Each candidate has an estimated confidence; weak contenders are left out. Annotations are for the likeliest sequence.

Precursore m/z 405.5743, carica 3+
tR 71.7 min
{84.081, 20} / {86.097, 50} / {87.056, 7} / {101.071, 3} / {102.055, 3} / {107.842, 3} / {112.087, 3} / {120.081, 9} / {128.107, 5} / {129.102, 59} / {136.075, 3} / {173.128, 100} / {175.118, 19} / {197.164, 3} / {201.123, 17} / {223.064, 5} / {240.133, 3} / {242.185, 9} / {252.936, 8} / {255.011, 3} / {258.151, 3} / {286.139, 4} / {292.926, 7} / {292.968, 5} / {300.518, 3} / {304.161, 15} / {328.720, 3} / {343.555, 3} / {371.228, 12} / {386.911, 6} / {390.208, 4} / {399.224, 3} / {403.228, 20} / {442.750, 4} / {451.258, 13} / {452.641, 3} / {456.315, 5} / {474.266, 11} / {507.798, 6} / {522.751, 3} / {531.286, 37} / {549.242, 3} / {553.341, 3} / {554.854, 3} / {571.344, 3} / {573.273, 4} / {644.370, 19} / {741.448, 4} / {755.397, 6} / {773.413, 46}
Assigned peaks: 175.118 [y1 +R], 304.161 [y2 +E], 403.228 [y3 +V], 474.266 [y4 +A], 531.286 [y5 +G], 644.370 [y6 +L], 773.413 [y7 +E], 451.258 [y8^2 +K], 507.798 [y9^2 +L], 201.123 [b2 +SL], 571.344 [b5 +LKE], 741.448 [b7 +LG], 371.228 [b7^2], 755.397 [y7-H2O], 173.128 [a2], 242.185 [internal LK], 84.081 [imm K-NH3], 86.097 [imm L/I], 102.055 [imm E], 112.087 [imm R-NH3]
Peptide: SLLKELGAVER
Probability: 0.99
Modified residues: none | Error: -1.6 ppm | Backbone bonds with an ion: 9 of 10 | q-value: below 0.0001 | From protein: NH(3)-dependent NAD(+) synthetase (nadE, A0ABN3ZMI8) | Organism: Bacillus atrophaeus | Neutral mass: 1213.701 Da

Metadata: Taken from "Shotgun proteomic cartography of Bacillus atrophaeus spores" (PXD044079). Source species: Bacillus atrophaeus ATCC 9372. Sample details: strain: ATCC 9372; material: spores; extract: SDS-PAGE single band, trypsin digest. Peptides were produced with trypsin as the protease. The data come from Q Exactive HF.